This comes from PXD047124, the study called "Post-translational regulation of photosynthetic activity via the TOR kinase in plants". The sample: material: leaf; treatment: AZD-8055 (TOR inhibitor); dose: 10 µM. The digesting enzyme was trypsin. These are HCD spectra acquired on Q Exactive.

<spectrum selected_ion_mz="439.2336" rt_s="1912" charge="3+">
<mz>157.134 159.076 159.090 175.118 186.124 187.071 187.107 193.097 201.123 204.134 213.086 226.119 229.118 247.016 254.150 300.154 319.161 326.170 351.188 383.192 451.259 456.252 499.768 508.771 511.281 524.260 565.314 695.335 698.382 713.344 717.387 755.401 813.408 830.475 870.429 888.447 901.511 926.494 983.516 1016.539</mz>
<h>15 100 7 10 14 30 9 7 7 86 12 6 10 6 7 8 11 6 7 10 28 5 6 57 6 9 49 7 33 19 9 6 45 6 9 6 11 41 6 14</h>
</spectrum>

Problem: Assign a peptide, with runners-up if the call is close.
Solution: DALDAIRELDGK
How sure: high, 99%

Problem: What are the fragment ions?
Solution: 159.08 [a2] | 204.13 [y2] | 508.77 [y9++] | 565.31 [y10++] | 187.07 [b2] | 451.26 [y8++] | 1016.54 [y9] | 186.12 [y2-H2O] | 901.51 [y8] | 319.16 [y3] | 229.12 [int. LD] | 717.39 [y6] | 187.11 [y2-NH3] | 300.15 [b3] | 201.12 [int. LD-CO] | 755.40 [b7] | 499.77 [y9-H2O++] | 830.48 [y7] | 456.25 [int. DAIR]

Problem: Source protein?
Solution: Serine/arginine-rich splicing factor RSZ21A-like (LOC104239593, A0A1U7XSH2, Nicotiana sylvestris), residues 50 to 61; it is shared, with other genes numbering 1.

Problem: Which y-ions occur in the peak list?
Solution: y2, y3, y6, y7, y8, y9 and y10.

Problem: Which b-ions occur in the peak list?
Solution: b2, b3 and b7.